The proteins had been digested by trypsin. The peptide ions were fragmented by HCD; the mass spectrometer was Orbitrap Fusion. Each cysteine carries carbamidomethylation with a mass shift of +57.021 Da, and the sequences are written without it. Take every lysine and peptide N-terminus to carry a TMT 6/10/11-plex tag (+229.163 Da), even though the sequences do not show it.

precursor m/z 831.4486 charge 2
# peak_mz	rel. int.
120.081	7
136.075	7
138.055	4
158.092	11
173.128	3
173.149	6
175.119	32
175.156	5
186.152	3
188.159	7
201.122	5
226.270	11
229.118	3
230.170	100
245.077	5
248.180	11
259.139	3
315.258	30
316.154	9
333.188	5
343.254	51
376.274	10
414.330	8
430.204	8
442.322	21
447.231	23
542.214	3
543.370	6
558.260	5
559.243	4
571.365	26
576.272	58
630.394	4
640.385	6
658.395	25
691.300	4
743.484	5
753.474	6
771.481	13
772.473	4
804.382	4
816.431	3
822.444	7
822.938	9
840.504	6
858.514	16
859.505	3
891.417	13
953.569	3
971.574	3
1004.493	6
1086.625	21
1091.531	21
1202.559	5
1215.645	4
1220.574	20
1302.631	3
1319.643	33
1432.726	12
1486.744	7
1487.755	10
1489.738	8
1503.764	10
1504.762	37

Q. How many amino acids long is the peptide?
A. 13 residues.

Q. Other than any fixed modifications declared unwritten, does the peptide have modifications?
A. None to report.

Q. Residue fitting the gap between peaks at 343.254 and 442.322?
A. The two peaks differ by 99.068; this matches valine (V), residue mass 99.068.

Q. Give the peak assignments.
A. 175.119 y1, 333.188 y3, 447.231 y4, 576.272 y5, 691.300 y6, 804.382 y7, 891.417 y8, 1004.493 y9, 1091.531 y10, 1220.574 y11, 1319.643 y12, 343.254 b1, 442.322 b2, 571.365 b3, 658.395 b4, 771.481 b5, 858.514 b6, 1086.625 b8, 158.092 y1-NH3, 259.139 y2-NH3, 430.204 y4-NH3, 558.260 y5-H2O, 559.243 y5-NH3, 1202.559 y11-H2O, 640.385 b4-H2O, 753.474 b5-H2O, 840.504 b6-H2O, 315.258 a1, 414.330 a2, 543.370 a3, 743.484 a5, 822.444 p-H2O²⁺, 822.938 p-NH3²⁺, 173.128 SI-CO internal, 201.122 SI internal, 229.118 VE internal, 245.077 DE internal, 230.170 intact tag

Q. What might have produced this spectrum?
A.
  LVESISLDENGTR 0.99

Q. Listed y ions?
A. y1, y3, y4, y5, y6, y7, y8, y9, y10, y11 and y12.

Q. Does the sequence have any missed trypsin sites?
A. Missed sites: 0.

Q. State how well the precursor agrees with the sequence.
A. Theoretical m/z = 831.4490, thus error = -0.5 ppm.